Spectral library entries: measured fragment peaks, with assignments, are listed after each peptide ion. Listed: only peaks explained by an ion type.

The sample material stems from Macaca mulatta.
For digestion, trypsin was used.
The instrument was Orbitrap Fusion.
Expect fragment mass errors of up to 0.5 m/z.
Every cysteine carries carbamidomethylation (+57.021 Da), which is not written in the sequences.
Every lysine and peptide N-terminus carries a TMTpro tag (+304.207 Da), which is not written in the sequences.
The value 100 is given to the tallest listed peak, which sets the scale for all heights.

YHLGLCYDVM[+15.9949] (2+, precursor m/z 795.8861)
[440.33,11] "a_1"
[468.30,18] "b_1"
[524.82,9] "b_6²⁺"
[525.30,7] "y_4-H2O"
[605.37,13] "b_2"
[663.89,100] "b_8²⁺"
[703.26,12] "y_5"
[713.40,83] "b_9²⁺"
[718.45,11] "b_3"
[775.41,10] "b_4"
[786.83,12] "prec-H2O²⁺"
[888.62,21] "b_5"
[1326.70,7] "b_8"
Conf.: 99%